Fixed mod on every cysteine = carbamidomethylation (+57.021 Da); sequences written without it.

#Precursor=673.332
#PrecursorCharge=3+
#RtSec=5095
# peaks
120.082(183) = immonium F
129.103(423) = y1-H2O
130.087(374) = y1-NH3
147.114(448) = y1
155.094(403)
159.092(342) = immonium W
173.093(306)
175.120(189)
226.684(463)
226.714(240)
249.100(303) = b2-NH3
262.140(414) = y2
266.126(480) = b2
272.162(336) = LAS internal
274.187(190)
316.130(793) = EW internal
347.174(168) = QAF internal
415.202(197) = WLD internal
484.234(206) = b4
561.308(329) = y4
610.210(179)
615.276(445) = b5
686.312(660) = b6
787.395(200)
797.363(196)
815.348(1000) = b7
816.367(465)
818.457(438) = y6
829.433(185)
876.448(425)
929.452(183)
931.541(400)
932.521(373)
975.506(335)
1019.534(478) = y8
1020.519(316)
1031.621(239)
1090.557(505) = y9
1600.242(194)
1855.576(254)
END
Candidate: HQAFMAELASNKEWLDK
Reliability: 99%
Could also be: nothing close
Chemical formula: C90H136N24O27S
Calculated monoisotopic mass: 2016.9727 Da
Share of listed intensity explained: 60%
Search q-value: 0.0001
Protein's organism: Homo sapiens
Precursor neutral mass: 2016.974 Da

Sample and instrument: organism=Homo sapiens. Sample details: strain: HEK293T; material: nuclear extract; extract: pull-down with biotinylated G4-containing core promoter DNA; treatment: vehicle (DMSO). The proteins had been digested by trypsin. Fragmentation by HCD; spectra measured on Orbitrap Exploris 480.